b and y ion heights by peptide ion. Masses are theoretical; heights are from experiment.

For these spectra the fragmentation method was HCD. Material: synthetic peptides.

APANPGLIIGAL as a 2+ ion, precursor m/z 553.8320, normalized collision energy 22
132.10 62 (y1),
169.10 2 (b2),
203.14 31 (y2),
260.16 36 (y3),
354.18 13 (b4),
373.24 33 (y4),
486.33 3 (y5),
621.34 14 (b7),
734.42 86 (b8),
753.49 12 (y8),
847.50 56 (b9),
904.53 100 (b10),
975.56 67 (b11)

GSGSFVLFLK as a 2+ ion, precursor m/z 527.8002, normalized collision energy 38
145.06 70 (b2),
147.11 98 (y1),
260.20 66 (y2),
407.27 79 (y3),
520.35 100 (y4),
619.42 74 (y5),
766.49 34 (y6),
853.52 24 (y7),
910.54 38 (y8)

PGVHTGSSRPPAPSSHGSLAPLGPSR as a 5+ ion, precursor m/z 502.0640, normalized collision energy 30
155.08 5 (b2),
175.12 4 (y1),
180.11 7 (y3++),
196.11 4 (b4++),
208.62 4 (y4++),
246.63 3 (b5++),
254.15 5 (b3),
262.15 5 (y2),
265.16 2 (y5++),
275.14 2 (b6++),
313.68 58 (y6++),
326.17 1 (b10+++),
349.20 5 (y7++),
359.20 21 (y3),
382.20 6 (b12+++),
391.21 10 (b4),
416.23 96 (y4),
440.23 3 (b9++),
443.56 1 (b14+++),
472.57 1 (b15+++),
488.75 1 (b10++),
492.26 2 (b5),
518.26 8 (b16+++),
529.31 37 (y5),
537.27 29 (b17+++),
546.30 1 (y11++),
566.28 81 (b18+++),
572.80 8 (b12++),
603.97 34 (b19+++),
626.36 100 (y6),
627.65 40 (b20+++),
653.34 2 (y20+++),
664.84 3 (b14++),
672.35 4 (y21+++),
697.40 16 (y7),
706.03 1 (y22+++),
708.35 8 (b15++),
776.88 1 (b16++),
810.48 4 (y8),
848.91 4 (b18++),
897.52 2 (y9),
905.45 1 (b19++),
954.54 2 (y10)

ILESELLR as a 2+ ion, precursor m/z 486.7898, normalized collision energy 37
175.12 24 (y1),
227.18 19 (b2),
288.20 6 (y2),
356.22 2 (b3),
401.29 15 (y3),
443.25 2 (b4),
530.33 6 (y4),
572.29 2 (b5),
617.36 49 (y5),
685.38 1 (b6),
746.40 100 (y6),
859.49 44 (y7)

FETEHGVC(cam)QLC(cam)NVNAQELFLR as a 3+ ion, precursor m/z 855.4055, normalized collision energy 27
175.12 19 (y1),
288.20 9 (y2),
435.27 17 (y3),
544.73 21 (b9++),
548.36 20 (y4),
601.27 8 (b10++),
677.40 28 (y5),
682.34 10 (y11++),
738.31 20 (b12++),
787.84 43 (b13++),
805.46 40 (y6),
876.49 45 (y7),
880.38 23 (b15++),
990.54 100 (y8),
1088.45 23 (b9),
1201.53 37 (b10),
1203.65 26 (y10),
1363.68 19 (y11),
1475.60 13 (b12)

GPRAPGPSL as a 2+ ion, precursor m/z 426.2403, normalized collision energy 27
132.10 20 (y1),
155.08 3 (b2),
219.13 2 (y2),
240.14 2 (b5++),
268.65 4 (b6++),
311.18 5 (b3),
316.19 21 (y3),
317.18 78 (b7++),
360.69 71 (b8++),
373.21 3 (y4),
382.22 19 (b4),
397.73 3 (y8++),
470.26 13 (y5),
479.27 9 (b5),
536.29 100 (b6),
541.30 2 (y6),
697.40 4 (y7),
720.38 43 (b8)